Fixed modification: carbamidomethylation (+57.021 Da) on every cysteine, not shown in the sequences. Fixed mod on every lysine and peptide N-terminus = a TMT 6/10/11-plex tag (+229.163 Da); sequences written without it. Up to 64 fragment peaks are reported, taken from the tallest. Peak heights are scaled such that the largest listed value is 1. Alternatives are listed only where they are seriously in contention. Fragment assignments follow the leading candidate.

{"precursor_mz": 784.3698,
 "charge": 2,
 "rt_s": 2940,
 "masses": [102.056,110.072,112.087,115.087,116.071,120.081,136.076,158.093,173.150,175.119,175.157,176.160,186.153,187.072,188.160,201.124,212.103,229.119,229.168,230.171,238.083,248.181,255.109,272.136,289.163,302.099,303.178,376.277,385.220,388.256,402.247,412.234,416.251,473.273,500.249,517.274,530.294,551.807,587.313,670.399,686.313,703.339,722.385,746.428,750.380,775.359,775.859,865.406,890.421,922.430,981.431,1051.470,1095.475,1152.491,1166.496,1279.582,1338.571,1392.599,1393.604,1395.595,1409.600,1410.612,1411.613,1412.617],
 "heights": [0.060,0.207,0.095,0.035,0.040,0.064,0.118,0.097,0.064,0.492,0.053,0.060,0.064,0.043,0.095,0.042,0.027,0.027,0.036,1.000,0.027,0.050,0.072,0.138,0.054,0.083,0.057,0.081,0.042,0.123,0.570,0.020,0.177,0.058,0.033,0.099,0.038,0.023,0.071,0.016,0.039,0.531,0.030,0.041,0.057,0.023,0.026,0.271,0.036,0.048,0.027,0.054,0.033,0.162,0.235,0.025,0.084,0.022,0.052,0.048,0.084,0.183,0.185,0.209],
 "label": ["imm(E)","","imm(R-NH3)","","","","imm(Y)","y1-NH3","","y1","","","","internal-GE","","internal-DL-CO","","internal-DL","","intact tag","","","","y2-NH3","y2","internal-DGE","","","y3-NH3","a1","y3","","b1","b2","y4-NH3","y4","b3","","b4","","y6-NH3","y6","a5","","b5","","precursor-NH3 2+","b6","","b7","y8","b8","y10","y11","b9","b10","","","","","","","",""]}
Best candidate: WGGGYDGEDLNR
P(correct): 99%
Molecular formula: C65[13C]4H99N18[15N]O23
Precursor error: -1.0 ppm
Matched intensity: 71%
Species: Oreochromis niloticus
Observed mass: 1566.725 Da
Stretches of unproven order: none

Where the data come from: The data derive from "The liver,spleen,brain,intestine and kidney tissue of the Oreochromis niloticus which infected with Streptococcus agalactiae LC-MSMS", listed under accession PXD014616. The specimen is from Oreochromis niloticus niloticus. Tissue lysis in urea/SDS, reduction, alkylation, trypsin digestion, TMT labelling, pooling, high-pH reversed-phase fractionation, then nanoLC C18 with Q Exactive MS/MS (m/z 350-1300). Sample conditions: fraction: 5. The proteins underwent trypsin digestion. Fragment spectra were generated by HCD and measured on Q Exactive.